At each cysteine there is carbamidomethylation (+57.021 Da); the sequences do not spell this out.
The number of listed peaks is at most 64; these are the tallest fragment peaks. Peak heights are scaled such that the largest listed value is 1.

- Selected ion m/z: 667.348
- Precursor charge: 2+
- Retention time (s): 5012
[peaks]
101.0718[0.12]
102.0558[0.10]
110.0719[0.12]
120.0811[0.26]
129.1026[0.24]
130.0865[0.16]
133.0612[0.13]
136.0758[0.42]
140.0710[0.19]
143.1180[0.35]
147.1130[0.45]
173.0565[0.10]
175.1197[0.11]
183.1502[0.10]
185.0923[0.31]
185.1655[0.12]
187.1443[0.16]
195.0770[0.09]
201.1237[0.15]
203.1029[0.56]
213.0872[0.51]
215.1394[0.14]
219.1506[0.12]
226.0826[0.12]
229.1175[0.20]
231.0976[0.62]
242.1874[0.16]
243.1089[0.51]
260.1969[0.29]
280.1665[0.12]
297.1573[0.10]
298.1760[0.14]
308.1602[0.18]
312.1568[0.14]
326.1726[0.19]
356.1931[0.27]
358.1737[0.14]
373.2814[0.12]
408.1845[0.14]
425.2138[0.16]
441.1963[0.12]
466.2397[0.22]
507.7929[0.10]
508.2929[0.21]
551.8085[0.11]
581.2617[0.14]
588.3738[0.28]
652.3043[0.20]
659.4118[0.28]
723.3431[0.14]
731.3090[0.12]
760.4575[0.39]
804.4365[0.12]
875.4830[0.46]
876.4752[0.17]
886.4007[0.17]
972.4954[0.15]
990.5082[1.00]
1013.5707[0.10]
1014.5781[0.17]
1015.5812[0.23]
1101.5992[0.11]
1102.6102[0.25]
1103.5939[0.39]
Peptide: ETIDDTASQILK (0.99)
Molecular formula: C56H96N14O23 | Share of listed intensity explained: 51% | Cleavages seen: 9 of 11 | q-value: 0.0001
Assignments:
101.0718	immonium Q
102.0558	a1
129.1026	y1-H2O
130.0865	y1-NH3
147.1130	y1
187.1443	internal TI-CO
201.1237	internal ID-CO
203.1029	a2
213.0872	b2-H2O
215.1394	internal TI
229.1175	internal ID
231.0976	b2
242.1874	y2-H2O
260.1969	y2
326.1726	b3-H2O
373.2814	y3
441.1963	b4-H2O
588.3738	y5
659.4118	y6
760.4575	y7
875.4830	y8
972.4954	y9-H2O
990.5082	y9
1103.5939	y10

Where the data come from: Digestion enzyme: trypsin. The spectra were recorded with HCD fragmentation.